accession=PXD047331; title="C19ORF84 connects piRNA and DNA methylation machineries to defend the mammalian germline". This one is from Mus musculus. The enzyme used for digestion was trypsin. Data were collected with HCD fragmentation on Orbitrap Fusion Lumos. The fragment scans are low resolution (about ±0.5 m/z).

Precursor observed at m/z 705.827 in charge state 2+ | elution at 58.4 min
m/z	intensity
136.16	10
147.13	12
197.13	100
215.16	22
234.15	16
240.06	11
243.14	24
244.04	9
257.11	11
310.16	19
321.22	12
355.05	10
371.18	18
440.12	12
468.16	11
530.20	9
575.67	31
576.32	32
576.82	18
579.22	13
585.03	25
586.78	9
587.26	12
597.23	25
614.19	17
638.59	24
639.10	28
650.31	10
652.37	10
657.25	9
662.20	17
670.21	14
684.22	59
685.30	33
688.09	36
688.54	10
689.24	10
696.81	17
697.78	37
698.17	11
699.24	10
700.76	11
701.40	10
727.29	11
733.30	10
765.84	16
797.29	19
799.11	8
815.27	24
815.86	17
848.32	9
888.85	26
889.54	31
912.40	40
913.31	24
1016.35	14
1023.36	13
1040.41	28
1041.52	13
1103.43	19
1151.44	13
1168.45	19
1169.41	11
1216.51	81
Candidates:
1. LEQQDLSSEM(+15.99)SK: 99%
Modified residues: oxidation on M10
Elemental formula: C56H95N15O25S
Theoretical neutral mass: 1409.6344 Da
Bonds covered: 7 of 11
Observed mass: 1409.639 Da
Marked peaks:
- 147.13: y1
- 215.16: a2
- 234.15: y2
- 243.14: b2
- 371.18: b3
- 575.67: y10-18^2
- 579.22: y5-18
- 597.23: y5 or b5-17
- 614.19: b5
- 684.22: y6
- 685.30: y6 isotope
- 696.81: prec-18^2
- 697.78: prec-17^2
- 727.29: b6
- 797.29: y7
- 912.40: y8
- 913.31: y8 isotope
- 1023.36: y9-17
- 1040.41: y9
- 1041.52: y9 isotope
- 1151.44: y10-17
- 1168.45: y10
- 1169.41: y10 isotope